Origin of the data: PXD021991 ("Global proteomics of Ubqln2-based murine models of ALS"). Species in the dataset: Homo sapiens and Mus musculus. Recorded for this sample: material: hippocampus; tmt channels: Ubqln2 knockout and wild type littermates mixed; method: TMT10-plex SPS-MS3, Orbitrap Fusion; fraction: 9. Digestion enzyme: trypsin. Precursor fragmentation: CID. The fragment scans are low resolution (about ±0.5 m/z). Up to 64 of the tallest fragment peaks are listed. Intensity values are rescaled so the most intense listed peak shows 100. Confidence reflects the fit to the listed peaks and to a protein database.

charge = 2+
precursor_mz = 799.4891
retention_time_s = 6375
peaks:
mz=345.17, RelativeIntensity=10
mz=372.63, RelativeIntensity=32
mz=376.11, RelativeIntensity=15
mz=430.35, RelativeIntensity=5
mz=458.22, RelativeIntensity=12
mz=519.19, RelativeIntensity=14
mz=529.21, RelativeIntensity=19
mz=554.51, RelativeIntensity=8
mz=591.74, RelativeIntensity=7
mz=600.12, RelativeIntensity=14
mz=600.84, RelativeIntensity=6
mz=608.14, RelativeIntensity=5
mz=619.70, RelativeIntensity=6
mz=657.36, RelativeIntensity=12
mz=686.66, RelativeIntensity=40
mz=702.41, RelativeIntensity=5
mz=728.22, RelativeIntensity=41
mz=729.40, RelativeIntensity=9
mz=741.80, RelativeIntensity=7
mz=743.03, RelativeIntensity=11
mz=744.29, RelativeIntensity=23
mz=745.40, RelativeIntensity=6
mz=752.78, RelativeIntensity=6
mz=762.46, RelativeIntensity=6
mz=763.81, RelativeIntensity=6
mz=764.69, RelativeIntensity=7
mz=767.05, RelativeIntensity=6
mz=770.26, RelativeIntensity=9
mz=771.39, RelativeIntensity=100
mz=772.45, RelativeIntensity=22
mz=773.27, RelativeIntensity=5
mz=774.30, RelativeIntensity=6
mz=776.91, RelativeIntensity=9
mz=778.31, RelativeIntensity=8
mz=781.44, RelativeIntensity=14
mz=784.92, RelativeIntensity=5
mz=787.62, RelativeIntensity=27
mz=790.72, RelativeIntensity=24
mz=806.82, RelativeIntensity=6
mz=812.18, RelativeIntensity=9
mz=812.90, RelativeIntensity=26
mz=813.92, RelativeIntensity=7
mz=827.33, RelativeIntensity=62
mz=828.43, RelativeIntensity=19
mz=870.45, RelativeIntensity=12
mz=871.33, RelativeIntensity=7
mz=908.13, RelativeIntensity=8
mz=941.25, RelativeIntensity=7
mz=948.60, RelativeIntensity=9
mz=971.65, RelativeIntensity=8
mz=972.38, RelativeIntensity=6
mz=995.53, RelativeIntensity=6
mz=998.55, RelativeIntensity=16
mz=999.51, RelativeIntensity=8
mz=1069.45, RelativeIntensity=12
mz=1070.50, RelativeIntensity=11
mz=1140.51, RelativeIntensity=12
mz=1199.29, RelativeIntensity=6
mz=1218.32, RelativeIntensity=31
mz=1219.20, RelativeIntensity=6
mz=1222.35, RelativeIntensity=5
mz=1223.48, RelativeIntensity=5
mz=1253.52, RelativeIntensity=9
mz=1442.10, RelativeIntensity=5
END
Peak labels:
376.11,y1 +K(tmt)
771.39,y5
870.45,y6 +V
998.55,y8 +GA
1069.45,y9 +A
1140.51,y10 +A
1253.52,y11 +L
345.17,b1 +(tmt)-D
458.22,b2 +L
529.21,b3 +A
600.12,b4 +A
728.22,b6 +GA
827.33,b7 +V
995.53,b9 +PA
430.35,a2
657.36,b5 or y4-17
729.40,b6 iso1
772.45,y5 iso1
828.43,b7 iso1
871.33,y6 iso1
999.51,y8 iso1
1070.50,y9 iso1
Candidate peptides:
1. (tmt)-DLAAGAVPANLK(tmt) (99%)
Molecular formula: C66[13C]8H126N16[15N]2O20; Monoisotopic mass: 1596.9605 Da; Precursor mass error: +2.0 ppm; Protein match: Microtubule-associated protein 1A (Map1a, Q9QYR6); Precursor neutral mass: 1596.964 Da; Order not fixed by the main ion series: G5-A6, P8-A9, N10-L11